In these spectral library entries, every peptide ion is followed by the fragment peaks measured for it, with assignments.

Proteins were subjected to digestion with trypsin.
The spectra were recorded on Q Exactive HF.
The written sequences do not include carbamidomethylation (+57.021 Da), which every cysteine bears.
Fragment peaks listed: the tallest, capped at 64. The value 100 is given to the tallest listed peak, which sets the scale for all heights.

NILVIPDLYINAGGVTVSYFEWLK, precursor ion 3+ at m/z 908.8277
120.0807 13 imm. F
129.1024 13 y1-H2O+
130.0867 6 y1-NH3+
136.0757 35 imm. Y
147.1127 17 y1+
155.1183 9
158.0923 6 int. NA-CO
159.0917 13 imm. W
173.1283 13 int. VT-CO
183.1125 10 int. VT-H2O
185.1645 8 int. LV-CO
186.0870 10 int. NA
200.1393 100 a2+
201.1234 7 int. VT
213.0870 16 int. PD
213.1595 16 int. LV
227.1760 6 int. IL
228.1342 97 b2+
229.1410 9
260.1959 13 y2+
313.2234 8 a3+
326.1714 30 int. IPD
326.2457 6 int. ILV
341.2190 94 b3+
440.2872 70 b4+
446.2774 19 y3+
461.2403 11
489.2346 21 int. PDLY
527.2166 6 int. SYFE
553.3724 13 b5+
574.3241 9
575.3218 14 y4+
576.3174 6
602.3116 16
699.3408 7
716.3568 11
722.3885 17 y5+
770.3807 5
787.3993 16
814.4680 6
829.4515 7
830.5033 10
878.5357 8 b8+
885.4479 21 y6+
900.4794 6
901.5252 17
902.5117 6
954.4901 6 y7-H2O+
972.4841 53 y7+
999.5581 6
1000.5220 6
1014.5999 7
1041.5895 13 b9+
1071.5555 22 y8+
1083.5432 7
1113.6066 6
1172.5980 50 y9+
1271.6591 9 y10+
1328.7036 11 y11+
1385.7056 39 y12+
1456.7563 10 y13+
1457.7457 11
1570.7856 19 y14+
1683.8671 6 y15+
Posterior probability: 99%

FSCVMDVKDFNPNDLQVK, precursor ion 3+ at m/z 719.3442
120.0806 100 imm. F
129.1020 36 y1-H2O+
130.0863 6 y1-NH3+
133.0429 32 imm. C(cam)
136.0758 7
147.1125 14 y1+
162.0918 8
169.0975 3
175.1185 5
207.1123 28 a2+
212.1030 6 int. NP
228.1705 6 y2-H2O+
232.1110 22 int. CV-CO
235.1067 18 b2+
246.1806 12 y2+
247.0752 8 int. MD
248.0713 8 int. SC
256.1300 4
260.1054 10 int. CV
284.1959 14
286.1190 8
304.1293 7
325.1864 6
327.1314 6 int. PND
346.1437 8 int. VMD
347.1406 7 int. SCV
369.2864 4
374.2384 4 y3+
377.1290 20 b3-H2O+
395.1387 8 b3+
397.2805 5
403.1992 7
407.2255 14 y7++
487.3210 10 y4+
506.1758 7 int. CVMD
568.2693 5 int. PNDLQ
659.3458 9 y11++
659.8390 6
667.3434 4 int. PNDLQV
672.3300 7
708.8795 6 y12++
716.3925 7 y6+
766.3923 4 y13++
813.4458 49 y7+
831.3649 4
831.9144 16 y14++
832.3796 24
850.3765 4
881.4483 8 y15++
881.9381 4
927.4869 11 y8+
931.4282 26
944.4620 4
949.4518 4
961.4577 5 y16++
996.9677 4
1002.5305 3
1004.9780 4 y17++
1044.5099 15
1074.5537 11 y9+
1157.5894 5
1189.5779 18 y10+
1317.6844 11 y11+
1417.6943 4
Posterior probability: 99%